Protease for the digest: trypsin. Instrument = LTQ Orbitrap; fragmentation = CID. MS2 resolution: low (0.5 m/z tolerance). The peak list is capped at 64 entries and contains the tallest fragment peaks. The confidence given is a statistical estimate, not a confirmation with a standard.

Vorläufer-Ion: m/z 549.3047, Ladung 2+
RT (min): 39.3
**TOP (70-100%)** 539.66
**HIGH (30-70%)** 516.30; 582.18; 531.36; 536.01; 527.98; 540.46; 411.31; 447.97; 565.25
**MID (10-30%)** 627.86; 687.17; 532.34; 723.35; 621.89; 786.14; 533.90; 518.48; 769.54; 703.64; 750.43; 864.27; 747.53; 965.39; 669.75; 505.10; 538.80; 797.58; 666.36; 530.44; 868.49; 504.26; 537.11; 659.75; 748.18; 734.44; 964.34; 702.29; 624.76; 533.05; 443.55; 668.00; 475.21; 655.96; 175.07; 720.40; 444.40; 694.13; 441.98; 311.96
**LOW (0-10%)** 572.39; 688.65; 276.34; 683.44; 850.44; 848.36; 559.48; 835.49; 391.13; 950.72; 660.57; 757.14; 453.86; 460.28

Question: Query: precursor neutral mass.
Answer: Taking the proton mass 1.00728 off the m/z and then multiplying by 2 gives 1096.595 Da.

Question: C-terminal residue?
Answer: Asparagine, i.e. N.

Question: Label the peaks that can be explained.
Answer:
516.30: y_5
687.17: y_7
786.14: y_8
311.96: b_3
411.31: b_4
582.18: b_6
750.43: b_8
864.27: b_9
965.39: b_10
565.25: b_6-NH3

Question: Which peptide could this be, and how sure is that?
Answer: VIVVGNPANTN
How sure: 0.99

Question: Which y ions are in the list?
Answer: y5, y7 and y8.